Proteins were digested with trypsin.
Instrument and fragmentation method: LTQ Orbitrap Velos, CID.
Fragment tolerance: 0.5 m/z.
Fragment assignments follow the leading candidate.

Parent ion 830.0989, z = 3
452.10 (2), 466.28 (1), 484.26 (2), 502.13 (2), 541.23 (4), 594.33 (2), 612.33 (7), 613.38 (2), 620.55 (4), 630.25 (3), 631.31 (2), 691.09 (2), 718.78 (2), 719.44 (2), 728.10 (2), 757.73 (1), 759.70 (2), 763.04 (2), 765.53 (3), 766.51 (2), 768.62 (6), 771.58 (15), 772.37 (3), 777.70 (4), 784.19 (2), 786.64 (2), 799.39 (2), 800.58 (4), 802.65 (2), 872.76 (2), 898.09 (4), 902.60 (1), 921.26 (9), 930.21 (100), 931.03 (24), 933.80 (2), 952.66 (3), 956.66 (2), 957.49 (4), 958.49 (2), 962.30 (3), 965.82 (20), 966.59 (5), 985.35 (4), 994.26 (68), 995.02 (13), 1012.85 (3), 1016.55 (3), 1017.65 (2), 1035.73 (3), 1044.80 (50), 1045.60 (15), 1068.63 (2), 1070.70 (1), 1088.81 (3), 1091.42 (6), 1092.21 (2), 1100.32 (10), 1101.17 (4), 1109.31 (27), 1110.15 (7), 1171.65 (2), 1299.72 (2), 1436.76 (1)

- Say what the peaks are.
  484.26 is b5-H2O, 541.23 is b6-H2O, 612.33 is b7-H2O, 613.38 is b7-H2O isotope, 620.55 is y17 3+, 630.25 is b7, 768.62 is y14 2+, 771.58 is y22-H2O 3+, 777.70 is y22 3+, 799.39 is y7, 921.26 is y17-H2O 2+, 930.21 is y17 2+, 956.66 is y18-H2O 2+, 957.49 is y9, 958.49 is y9 isotope, 965.82 is y18 2+, 994.26 is y19 2+, 1044.80 is y20 2+, 1100.32 is y21-H2O 2+ or b21 2+, 1109.31 is y21 2+

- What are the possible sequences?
  ASIETGAPILVHTQLGTM[+15.9949]AYEAAK - near certain, 99%

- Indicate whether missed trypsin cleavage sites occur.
  No site was missed.